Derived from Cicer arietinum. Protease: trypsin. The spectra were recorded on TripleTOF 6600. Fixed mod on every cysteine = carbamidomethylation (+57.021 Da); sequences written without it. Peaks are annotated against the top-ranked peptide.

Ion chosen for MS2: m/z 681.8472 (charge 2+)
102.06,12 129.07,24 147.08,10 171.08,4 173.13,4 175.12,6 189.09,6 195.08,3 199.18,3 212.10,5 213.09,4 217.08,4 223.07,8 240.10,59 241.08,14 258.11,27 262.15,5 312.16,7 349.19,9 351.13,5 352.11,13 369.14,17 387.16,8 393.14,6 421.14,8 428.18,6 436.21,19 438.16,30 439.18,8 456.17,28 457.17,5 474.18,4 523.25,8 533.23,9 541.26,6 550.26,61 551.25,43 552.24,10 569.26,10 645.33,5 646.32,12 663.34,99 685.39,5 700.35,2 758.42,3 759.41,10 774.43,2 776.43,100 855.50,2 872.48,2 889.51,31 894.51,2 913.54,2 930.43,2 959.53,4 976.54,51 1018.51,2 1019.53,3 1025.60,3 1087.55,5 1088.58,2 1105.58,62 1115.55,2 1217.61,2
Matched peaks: y1 +R 175.12, y2 +S 262.15, y3 +S 349.19, y4 +S 436.21, y5 +N 550.26, y6 +L 663.34, y7 +L 776.43, y8 +L 889.51, y9 +S 976.54, y10 +E 1105.58, b2 +EQ 258.11, b3 +E 387.16, b4 +S 474.18, b6 +LL 700.35, y5-NH3 533.23, y6-H2O 645.33, y6-NH3 646.32, y7-H2O 758.42, y7-NH3 759.41, y8-NH3 872.48, y9-NH3 959.53, y10-NH3 1088.58, b2-H2O 240.10, b2-NH3 241.08, b3-H2O 369.14, b4-H2O 456.17, b5-H2O 569.26, a1 102.06, int(ES) 217.08
Proposed sequence: EQESLLLNSSSR (99%)
Molecular formula: C55H95N17O23 | Monoisotopic mass: 1361.6787 Da | Mass error: +0.9 ppm | Protein match: Phosphoacetylglucosamine mutase (LOC101497578, A0A1S2YY20) | Protein's organism: Cicer arietinum | Precursor neutral mass: 1361.680 Da | Residues the ladder does not order: E1-Q2